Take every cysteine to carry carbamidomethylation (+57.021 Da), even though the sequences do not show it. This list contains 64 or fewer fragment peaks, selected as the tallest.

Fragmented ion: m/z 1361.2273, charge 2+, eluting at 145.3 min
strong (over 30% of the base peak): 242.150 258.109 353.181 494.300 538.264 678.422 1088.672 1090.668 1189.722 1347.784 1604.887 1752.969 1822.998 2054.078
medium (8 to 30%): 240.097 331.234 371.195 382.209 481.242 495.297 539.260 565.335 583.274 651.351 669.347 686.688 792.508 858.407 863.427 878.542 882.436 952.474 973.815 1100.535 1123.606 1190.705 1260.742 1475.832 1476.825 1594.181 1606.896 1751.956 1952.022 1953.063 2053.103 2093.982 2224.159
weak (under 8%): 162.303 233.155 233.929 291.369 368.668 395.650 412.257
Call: EQLQGLTEAFEQSATPLSLLAYAIK, 0.99
Modified residues: none
Formula: C123H197N29O40
Precursor mass error: +4.7 ppm
Bond coverage: 17 of 24
Protein: Uncharacterized protein (B9G79_09395, A0A1Z3N8G7)
Position in protein: 71-95
Protein's organism: Bdellovibrio bacteriovorus
Observed mass: 2720.440 Da
Order not fixed by the main ion series: E1-Q2, Q4-L6, P16-L17, S18-L19, A23-K25
Fragment matches:
* 240.097 = b2-H2O
* 242.150 = QL internal
* 258.109 = b2
* 331.234 = y3
* 353.181 = b3-H2O
* 371.195 = b3
* 412.257 = LQGL internal
* 481.242 = b4-H2O
* 494.300 = y4
* 538.264 = b5-H2O
* 565.335 = y5
* 651.351 = b6-H2O
* 669.347 = b6
* 678.422 = y6
* 878.542 = y8
* 882.436 = b8-NH3
* 952.474 = b9-H2O
* 1088.672 = y10
* 1100.535 = b10-NH3
* 1189.722 = y11
* 1260.742 = y12
* 1347.784 = y13
* 1475.832 = y14
* 1604.887 = y15
* 1751.956 = y16
* 1822.998 = y17
* 1952.022 = y18
* 2053.103 = y19

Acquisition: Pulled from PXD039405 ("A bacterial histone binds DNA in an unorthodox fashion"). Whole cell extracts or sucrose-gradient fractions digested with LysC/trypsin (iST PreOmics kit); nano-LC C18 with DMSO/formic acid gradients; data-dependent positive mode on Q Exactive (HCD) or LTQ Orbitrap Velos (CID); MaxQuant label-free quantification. The peptides result from digestion with trypsin. Fragmentation used: HCD.